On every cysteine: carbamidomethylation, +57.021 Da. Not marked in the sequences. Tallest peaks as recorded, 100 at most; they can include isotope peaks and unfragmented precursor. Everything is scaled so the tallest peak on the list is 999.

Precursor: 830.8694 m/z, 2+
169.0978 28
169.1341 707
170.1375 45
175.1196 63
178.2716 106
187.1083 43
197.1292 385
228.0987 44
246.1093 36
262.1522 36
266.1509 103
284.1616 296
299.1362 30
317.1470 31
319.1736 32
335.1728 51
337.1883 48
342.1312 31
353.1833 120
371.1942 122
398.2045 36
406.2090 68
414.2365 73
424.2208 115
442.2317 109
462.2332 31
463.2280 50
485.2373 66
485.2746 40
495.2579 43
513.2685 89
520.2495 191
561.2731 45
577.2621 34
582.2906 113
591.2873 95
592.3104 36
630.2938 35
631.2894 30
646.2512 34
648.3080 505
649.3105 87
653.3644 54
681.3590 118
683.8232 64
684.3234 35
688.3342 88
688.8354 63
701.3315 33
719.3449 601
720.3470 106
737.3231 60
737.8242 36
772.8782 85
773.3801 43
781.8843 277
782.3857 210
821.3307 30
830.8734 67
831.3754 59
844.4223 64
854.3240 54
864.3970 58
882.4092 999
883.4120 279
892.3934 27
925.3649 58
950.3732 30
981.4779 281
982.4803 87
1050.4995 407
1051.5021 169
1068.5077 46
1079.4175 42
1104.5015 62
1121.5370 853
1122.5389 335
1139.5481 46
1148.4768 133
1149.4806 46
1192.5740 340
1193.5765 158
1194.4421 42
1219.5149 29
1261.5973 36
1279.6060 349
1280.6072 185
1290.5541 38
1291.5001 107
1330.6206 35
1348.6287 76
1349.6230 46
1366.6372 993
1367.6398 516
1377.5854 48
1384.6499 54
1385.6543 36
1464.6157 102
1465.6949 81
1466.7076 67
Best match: PVSSAAS(ph)VYAGAGGSGSR, probability 99%
Modified residues: phosphorylation on S7
Precursor mass error: -0.7 ppm
Intensity explained: 86%
Measured neutral mass: 1659.724 Da
Labelled peaks:
882.4092: y10+
1366.6372: y16-H3PO4+
1121.5370: y13-H3PO4+
169.1341: a2+
719.3449: y9+
1367.6398: y16-H3PO4+ iso1
648.3080: y8+
1050.4995: y12-H3PO4+
197.1292: b2+
1279.6060: y15-H3PO4+
1192.5740: y14-H3PO4+
1122.5389: y13-H3PO4+ iso1
284.1616: b3+
981.4779: y11+
883.4120: y10+ iso1
781.8843: prec-H3PO4++
782.3857: prec-H3PO4++ iso1
520.2495: y6+
1280.6072: y15-H3PO4+ iso1
1051.5021: y12-H3PO4+ iso1
1193.5765: y14-H3PO4+ iso1
1148.4768: y12+
371.1942: b4+
353.1833: b4-H2O+
681.3590: b8-H3PO4+
424.2208: b5-H2O+
582.2906: b7-H3PO4+
442.2317: b5+
720.3470: y9+ iso1
266.1509: b3-H2O+
1464.6157: y16+
591.2873: y7+
513.2685: b6+
982.4803: y11+ iso1
649.3105: y8+ iso1
414.2365: a5+
406.2090: y4+
830.8734: prec++
683.8232: y16-H3PO4++
844.4223: b9-H3PO4+
175.1196: y1+
831.3754: prec++ iso1
864.3970: y10-H2O+
463.2280: y5+
1377.5854: y15+
1149.4806: y12+ iso1
170.1375: a2+ iso1
561.2731: y13-H3PO4++
228.0987: internal SSA-H2O
187.1083: internal VS
495.2579: b6-H2O+
485.2746: a6+
1290.5541: y14+
262.1522: y2+
246.1093: internal SSA
684.3234: y16-H3PO4++ iso1
630.2938: y8-H2O+
701.3315: y9-H2O+
319.1736: y3+
317.1470: internal SSAA
1219.5149: y13+
169.0978: internal VS-H2O

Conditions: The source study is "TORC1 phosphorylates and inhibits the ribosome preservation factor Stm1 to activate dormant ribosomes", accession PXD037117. The study's record names Saccharomyces cerevisiae and Homo sapiens. Experimental condition: extract: phosphopeptides (Fe(III)-IMAC enrichment). MS used: Orbitrap Fusion Lumos.